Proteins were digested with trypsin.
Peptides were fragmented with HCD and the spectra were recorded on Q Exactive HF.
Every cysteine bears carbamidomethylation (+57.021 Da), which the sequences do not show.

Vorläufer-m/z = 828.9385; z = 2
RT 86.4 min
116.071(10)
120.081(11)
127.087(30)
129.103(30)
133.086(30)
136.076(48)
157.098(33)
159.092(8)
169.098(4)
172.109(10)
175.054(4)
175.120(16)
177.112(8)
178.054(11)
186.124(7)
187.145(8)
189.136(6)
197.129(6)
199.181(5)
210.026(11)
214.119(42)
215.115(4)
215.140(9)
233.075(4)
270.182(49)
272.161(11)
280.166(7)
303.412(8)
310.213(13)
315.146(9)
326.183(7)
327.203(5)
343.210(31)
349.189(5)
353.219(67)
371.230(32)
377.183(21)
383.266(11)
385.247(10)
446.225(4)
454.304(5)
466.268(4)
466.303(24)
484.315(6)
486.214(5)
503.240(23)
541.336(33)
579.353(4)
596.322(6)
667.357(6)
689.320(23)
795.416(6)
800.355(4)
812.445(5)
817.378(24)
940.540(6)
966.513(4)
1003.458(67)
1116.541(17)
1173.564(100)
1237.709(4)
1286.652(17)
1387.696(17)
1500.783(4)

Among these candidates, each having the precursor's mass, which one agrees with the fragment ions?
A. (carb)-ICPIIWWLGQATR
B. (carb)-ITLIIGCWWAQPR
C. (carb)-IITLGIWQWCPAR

Candidate C. How many b and y ions match? 3 for A, 8 for B and 16 for C.

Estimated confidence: probable
Interpreted peaks: 129.10: a1, 157.10: b1, 159.09: W immonium, 169.10: internal PA, 175.12: y1, 187.15: internal IT-28, 197.13: internal IT-18, 215.14: internal IT, 270.18: b2, 272.16: internal TLG, 315.15: internal WQ, 326.18: y3-17, 343.21: y3, 353.22: b3-18, 371.23: b3, 385.25: internal ITLG, 466.30: b4-18, 484.32: b4, 486.21: y4-17, 503.24: y4, 541.34: b5, 689.32: y5, 800.36: y6-17, 817.38: y6, 1003.46: y7, 1116.54: y8, 1173.56: y9, 1286.65: y10, 1387.70: y11, 1500.78: y12